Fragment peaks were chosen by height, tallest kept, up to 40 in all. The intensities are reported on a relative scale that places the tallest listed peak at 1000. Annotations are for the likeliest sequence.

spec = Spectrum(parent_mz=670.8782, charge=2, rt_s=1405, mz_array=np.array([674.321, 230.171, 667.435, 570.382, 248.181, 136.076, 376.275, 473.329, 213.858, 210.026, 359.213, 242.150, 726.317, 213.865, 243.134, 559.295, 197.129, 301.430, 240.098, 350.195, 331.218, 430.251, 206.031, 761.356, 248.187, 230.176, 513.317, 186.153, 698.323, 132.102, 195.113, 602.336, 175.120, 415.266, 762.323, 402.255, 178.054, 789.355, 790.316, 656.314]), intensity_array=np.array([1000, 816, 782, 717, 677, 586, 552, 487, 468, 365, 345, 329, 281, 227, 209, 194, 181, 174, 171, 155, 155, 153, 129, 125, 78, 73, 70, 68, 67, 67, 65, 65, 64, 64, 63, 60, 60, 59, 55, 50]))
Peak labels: y1 +K(tmt) at 376.275 | y2 +P at 473.329 | y3 +P at 570.382 | y4 +P at 667.435 | b1 +(tmt)-E at 359.213 | b2 +A at 430.251 | b3 +E at 559.295 | b4 +D at 674.321 | b4-H2O at 656.314 | a1 at 331.218 | a2 at 402.255 | internal PP at 195.113 | whole tag at 230.171
Putative peptide: (tmt)-EAEDPPPK(tmt) (prob. 99%)
Formula: C54[13C]8H99N11[15N]2O19; Theoretical neutral mass: 1339.7389 Da; Precursor mass error: +2.2 ppm; Share of listed intensity explained: 52%; Protein match: CDKN1A interacting zinc finger protein 1 (Ciz1, Q8VEH2); Organism: Mus musculus; Residues whose order the peaks leave open: none

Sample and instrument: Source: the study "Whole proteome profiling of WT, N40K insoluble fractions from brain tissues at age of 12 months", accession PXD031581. The biological source of the sample is Mus musculus. Experimental condition: run type: fraction series; material: hippocampus; time: 12 months of age; extract: RIPA-insoluble fraction (8 M urea, 2% SDS); tmt mix: wild type and N40K transgenic; fraction: 15. The protein sample was treated with trypsin for digestion. Run on Q Exactive HF, fragmented with HCD.